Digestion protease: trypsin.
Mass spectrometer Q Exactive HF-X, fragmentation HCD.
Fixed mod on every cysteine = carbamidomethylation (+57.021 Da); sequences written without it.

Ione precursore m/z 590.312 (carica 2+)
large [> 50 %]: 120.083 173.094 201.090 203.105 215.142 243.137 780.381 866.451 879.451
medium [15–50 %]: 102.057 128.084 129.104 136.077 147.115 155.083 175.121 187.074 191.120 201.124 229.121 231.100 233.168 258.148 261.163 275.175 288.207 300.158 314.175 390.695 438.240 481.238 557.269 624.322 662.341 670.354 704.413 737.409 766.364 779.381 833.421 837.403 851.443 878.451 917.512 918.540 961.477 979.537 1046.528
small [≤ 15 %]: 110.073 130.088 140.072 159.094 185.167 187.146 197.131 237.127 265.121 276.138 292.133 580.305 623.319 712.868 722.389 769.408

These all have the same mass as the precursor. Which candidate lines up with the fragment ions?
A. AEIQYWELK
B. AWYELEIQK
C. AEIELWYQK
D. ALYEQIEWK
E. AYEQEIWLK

C, sequence AEIELWYQK. Compare the matched b and y ions: 5 for A, 2 for B, 9 for C, 1 for D and 1 for E.

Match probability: 0.99
Identified fragments: 147.12: y1+, 275.18: y2+, 438.24: y3+, 624.32: y4+, 737.41: y5+, 866.45: y6+, 979.54: y7+, 201.09: b2+, 314.18: b3+, 129.10: y1-H2O+, 130.09: y1-NH3+, 258.15: y2-NH3+, 173.09: a2+, 102.06: immonium E, 136.08: immonium Y, 159.09: immonium W